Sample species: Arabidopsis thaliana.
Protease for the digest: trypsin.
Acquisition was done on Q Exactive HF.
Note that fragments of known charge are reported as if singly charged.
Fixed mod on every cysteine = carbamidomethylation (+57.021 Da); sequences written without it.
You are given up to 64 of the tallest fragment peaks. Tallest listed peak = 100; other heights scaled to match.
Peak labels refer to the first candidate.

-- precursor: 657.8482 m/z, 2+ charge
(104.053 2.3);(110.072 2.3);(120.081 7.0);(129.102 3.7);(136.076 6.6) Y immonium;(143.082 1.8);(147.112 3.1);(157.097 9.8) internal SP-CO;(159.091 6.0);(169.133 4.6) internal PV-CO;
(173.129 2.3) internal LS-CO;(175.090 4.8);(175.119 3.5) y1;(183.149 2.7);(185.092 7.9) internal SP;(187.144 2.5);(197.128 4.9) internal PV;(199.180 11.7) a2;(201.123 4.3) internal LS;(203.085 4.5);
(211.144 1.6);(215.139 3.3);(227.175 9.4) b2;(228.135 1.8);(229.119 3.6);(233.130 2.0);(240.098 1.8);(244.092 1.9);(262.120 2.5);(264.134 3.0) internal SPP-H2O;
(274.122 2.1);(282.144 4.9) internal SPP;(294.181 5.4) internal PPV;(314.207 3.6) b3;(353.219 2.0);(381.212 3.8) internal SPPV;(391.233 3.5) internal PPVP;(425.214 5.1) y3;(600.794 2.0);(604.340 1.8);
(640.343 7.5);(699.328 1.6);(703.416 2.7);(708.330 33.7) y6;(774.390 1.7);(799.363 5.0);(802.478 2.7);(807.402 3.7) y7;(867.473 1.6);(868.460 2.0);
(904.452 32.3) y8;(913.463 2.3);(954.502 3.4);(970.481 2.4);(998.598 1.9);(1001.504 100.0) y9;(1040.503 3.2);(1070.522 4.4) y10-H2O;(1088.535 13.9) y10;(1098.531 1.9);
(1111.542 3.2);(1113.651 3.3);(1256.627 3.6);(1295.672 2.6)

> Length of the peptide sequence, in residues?
Residues: 12.

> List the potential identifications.
LLSPPVPADYSR (0.90)

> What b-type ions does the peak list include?
b2 and b3.

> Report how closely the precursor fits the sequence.
Against the calculated m/z of 657.8563, the error is -12.2 ppm.

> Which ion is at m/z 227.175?
What appears at m/z 227.175 is b2, namely the first 2 residues (LL), charge 1+.

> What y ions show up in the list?
y1, y3, y6, y7, y8, y9 and y10.